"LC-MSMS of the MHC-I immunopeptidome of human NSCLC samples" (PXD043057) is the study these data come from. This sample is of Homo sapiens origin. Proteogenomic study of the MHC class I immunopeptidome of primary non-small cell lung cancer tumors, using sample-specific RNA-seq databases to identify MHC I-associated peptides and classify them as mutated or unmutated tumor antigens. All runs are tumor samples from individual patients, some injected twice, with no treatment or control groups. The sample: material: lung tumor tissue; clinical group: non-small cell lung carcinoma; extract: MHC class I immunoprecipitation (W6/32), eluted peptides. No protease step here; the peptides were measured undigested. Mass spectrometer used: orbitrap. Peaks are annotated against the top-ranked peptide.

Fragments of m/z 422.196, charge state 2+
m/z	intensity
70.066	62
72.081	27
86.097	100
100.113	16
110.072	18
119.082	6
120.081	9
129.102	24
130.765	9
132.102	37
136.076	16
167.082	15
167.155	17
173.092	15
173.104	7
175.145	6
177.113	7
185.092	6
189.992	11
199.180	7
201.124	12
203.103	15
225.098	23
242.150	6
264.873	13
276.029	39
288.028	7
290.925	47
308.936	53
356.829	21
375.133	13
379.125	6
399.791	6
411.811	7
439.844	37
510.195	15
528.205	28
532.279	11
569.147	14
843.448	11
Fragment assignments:
132.102,y1 +L
225.098,b2 +SH
528.205,b5 +SES
201.124,y2-H2O
510.195,b5-H2O
70.066,imm(P)
86.097,imm(L/I)
110.072,imm(H)
Assignment: SHSESPSL (90%)
Chemical formula: C34H54N10O15
Bonds covered: 3 of 7
Protein match: Serine/arginine repetitive matrix protein 2 (SRRM2, Q9UQ35)
Precursor neutral mass: 842.377 Da
Order taken from the database: S1-H2, S3-S5, P6-S7